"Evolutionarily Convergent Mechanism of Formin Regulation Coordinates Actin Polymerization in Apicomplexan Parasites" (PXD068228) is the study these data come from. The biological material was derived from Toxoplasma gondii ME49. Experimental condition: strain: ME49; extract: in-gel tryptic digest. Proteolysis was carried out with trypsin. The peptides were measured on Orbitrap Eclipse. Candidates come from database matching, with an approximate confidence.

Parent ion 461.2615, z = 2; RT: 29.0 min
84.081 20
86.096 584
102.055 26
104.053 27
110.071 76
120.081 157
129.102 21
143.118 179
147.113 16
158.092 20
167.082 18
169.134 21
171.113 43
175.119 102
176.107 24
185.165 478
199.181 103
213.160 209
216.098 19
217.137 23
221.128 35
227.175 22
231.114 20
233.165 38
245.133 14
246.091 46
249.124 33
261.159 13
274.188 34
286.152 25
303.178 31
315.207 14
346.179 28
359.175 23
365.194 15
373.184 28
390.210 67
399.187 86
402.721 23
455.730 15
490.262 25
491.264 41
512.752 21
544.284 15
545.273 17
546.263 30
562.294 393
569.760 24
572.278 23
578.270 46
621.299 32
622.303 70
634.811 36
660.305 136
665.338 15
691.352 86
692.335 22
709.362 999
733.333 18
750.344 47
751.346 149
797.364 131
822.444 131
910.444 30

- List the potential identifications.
  VLFTASQR
Est. probability: 99%
Next best: -

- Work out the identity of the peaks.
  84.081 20 ?
86.096 584 imm(L/I)
102.055 26 ?
104.053 27 ?
110.071 76 ?
120.081 157 imm(F)
129.102 21 ?
143.118 179 ?
147.113 16 ?
158.092 20 y1-17
167.082 18 ?
169.134 21 ?
171.113 43 ?
175.119 102 y1
176.107 24 ?
185.165 478 a2
199.181 103 ?
213.160 209 b2
216.098 19 internal SQ
217.137 23 ?
221.128 35 internal FT-28
227.175 22 ?
231.114 20 internal FT-18
233.165 38 internal LF-28
245.133 14 ?
246.091 46 ?
249.124 33 internal FT
261.159 13 internal LF
274.188 34 ?
286.152 25 y2-17
303.178 31 y2
315.207 14 ?
346.179 28 y6-18^2
359.175 23 ?
365.194 15 ?
373.184 28 y3-17
390.210 67 y3
399.187 86 ?
402.721 23 y7-18^2
455.730 15 ?
490.262 25 ?
491.264 41 ?
512.752 21 ?
544.284 15 y5-18
545.273 17 y5-17
546.263 30 ?
562.294 393 y5
569.760 24 ?
572.278 23 ?
578.270 46 ?
621.299 32 ?
622.303 70 ?
634.811 36 ?
660.305 136 ?
665.338 15 ?
691.352 86 y6-18
692.335 22 y6-17
709.362 999 y6
733.333 18 ?
750.344 47 ?
751.346 149 ?
797.364 131 ?
822.444 131 y7
910.444 30 ?

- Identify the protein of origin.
  Ser/Thr phosphatase family protein (TGME49_297650, S8GJY7), residues 508 to 515.

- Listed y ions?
  y1, y2, y3, y5, y6 and y7.

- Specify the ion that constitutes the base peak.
  At m/z 709.362 the ion is y6, which denotes the last 6 residues (FTASQR), charge 1+.